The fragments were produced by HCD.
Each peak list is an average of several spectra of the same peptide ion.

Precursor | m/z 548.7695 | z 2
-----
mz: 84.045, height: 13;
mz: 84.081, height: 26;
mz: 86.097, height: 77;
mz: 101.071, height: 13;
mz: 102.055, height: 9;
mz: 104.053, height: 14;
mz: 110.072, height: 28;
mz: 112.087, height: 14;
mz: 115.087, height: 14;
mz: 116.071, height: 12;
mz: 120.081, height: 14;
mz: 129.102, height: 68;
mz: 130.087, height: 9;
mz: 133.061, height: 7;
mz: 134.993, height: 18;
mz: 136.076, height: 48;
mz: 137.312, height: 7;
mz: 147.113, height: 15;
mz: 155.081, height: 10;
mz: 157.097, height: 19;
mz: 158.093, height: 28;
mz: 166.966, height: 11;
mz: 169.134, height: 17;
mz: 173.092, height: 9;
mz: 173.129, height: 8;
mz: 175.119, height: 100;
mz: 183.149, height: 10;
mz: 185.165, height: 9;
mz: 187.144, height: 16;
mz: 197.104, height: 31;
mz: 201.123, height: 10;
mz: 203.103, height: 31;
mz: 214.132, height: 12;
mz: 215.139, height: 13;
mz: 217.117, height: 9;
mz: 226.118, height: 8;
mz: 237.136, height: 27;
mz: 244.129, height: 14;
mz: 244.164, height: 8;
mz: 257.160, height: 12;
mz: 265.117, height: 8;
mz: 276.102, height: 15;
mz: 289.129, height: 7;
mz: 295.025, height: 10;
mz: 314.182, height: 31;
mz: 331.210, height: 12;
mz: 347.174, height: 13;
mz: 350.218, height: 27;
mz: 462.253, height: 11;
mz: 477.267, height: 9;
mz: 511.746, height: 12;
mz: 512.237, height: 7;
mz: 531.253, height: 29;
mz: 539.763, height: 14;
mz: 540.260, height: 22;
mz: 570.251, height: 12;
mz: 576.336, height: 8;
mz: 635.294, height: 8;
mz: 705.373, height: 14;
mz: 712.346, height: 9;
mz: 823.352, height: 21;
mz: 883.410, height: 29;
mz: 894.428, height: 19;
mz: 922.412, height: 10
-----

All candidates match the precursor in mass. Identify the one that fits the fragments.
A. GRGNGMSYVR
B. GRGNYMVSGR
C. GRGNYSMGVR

Option C, GRGNYSMGVR.

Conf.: 99%
What each peak is: y1 at 175.119 | y3 at 331.210 | y4 at 462.253 | y6 at 712.346 | y8 at 883.410 | b2 at 214.132 | b6 at 635.294 | b8 at 823.352 | b9 at 922.412 | y1-NH3 at 158.093 | y2-NH3 at 257.160 | y3-NH3 at 314.182 | y9-NH3²⁺ at 511.746 | b2-NH3 at 197.104 | a9 at 894.428 | precursor-H2O²⁺ at 539.763 | precursor-NH3²⁺ at 540.260 | int(SMG) at 276.102 | imm. M at 104.053 | imm. R-NH3 at 112.087 | imm. Y at 136.076